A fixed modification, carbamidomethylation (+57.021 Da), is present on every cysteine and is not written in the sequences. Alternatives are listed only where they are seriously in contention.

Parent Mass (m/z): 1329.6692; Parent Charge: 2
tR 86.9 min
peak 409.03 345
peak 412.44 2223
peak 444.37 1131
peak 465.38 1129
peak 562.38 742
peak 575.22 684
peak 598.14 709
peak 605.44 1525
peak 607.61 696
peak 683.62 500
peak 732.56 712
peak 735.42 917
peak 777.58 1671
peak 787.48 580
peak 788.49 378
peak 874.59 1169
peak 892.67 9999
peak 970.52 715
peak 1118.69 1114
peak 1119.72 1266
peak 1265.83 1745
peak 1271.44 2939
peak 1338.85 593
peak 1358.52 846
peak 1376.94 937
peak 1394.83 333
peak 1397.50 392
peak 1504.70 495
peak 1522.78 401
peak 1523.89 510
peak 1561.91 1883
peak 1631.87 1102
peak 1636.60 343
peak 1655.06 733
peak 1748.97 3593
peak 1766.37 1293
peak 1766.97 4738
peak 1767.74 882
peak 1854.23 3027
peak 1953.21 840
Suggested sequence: ESVNYLVSQQNMFLIPTSYSPLK
Match confidence: 90%
Precursor mass error: -6.5 ppm
Matched intensity: 61%
Neutral mass: 2657.324 Da
Order taken from the database: E1-L6, Q9-M12, L14-S18, S20-K23
Fragment matches: 892.67 is y8 or b8; 1766.97 is y15; 1748.97 is b15-H2O; 1854.23 is y16; 412.44 is b4-H2O; 1265.83 is y11; 777.58 is a7 or y7-H2O; 874.59 is b8-H2O or y8-H2O; 444.37 is y4; 1118.69 is y10; 1953.21 is y17; 607.61 is y5; 575.22 is b5-H2O; 787.48 is b7-H2O; 1523.89 is b13-NH3; 1522.78 is b13-H2O

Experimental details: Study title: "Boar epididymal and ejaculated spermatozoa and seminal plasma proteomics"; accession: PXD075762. Sampled organism(s): Sus scrofa domesticus. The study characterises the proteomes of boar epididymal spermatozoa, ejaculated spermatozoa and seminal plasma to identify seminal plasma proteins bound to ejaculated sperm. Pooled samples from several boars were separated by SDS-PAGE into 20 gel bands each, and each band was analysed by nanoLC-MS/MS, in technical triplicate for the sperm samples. The protein sample was treated with trypsin for digestion. Which instrument and fragmentation? LTQ Orbitrap Velos and CID. Fragment tolerance: 0.5 m/z.